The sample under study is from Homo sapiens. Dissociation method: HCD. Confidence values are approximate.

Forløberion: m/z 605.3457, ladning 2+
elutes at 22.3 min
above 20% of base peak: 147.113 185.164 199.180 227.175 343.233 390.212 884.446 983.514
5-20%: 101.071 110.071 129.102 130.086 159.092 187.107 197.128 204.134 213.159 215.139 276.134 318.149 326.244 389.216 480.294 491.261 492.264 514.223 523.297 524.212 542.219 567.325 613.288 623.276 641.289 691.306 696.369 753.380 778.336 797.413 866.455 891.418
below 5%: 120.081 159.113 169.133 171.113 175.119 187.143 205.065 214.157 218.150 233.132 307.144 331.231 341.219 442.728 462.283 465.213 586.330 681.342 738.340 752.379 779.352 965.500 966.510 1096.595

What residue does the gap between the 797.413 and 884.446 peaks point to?
The residue matching the gap of 87.033 is serine (S), residue mass 87.032.

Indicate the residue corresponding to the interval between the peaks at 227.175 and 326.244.
Subtraction gives 99.069, which matches the residue mass of valine (V) (99.068).

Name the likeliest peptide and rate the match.
1. LLVSTESHPVK (confident, 99%)

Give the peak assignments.
199.18 (a2), 227.18 (b2), 884.45 (y8), 983.51 (y9), 343.23 (y3), 147.11 (y1), 185.16 (internal LV-CO), 129.10 (y1-H2O), 797.41 (y7), 110.07 (Imm-H), 492.26 (y9++), 567.33 (y5), 213.16 (internal LV), 130.09 (y1-NH3), 197.13 (internal PV), 480.29 (y4), 696.37 (y6), 187.11 (internal VS), 326.24 (b3), 159.11 (internal VS-CO), 169.13 (internal PV-CO), 442.73 (y8++), 1096.60 (y10), 462.28 (y4-H2O), 965.50 (y9-H2O)

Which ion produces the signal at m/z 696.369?
m/z 696.369 represents y6, namely the last 6 residues (ESHPVK), charge 1+.

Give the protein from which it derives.
Ribosomal RNA-processing protein 7 homolog A (RRP7A, Q9Y3A4), residues 139 to 149.

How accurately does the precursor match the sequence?
The error is +0.3 ppm relative to the theoretical m/z of 605.3455.

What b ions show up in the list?
b2 and b3.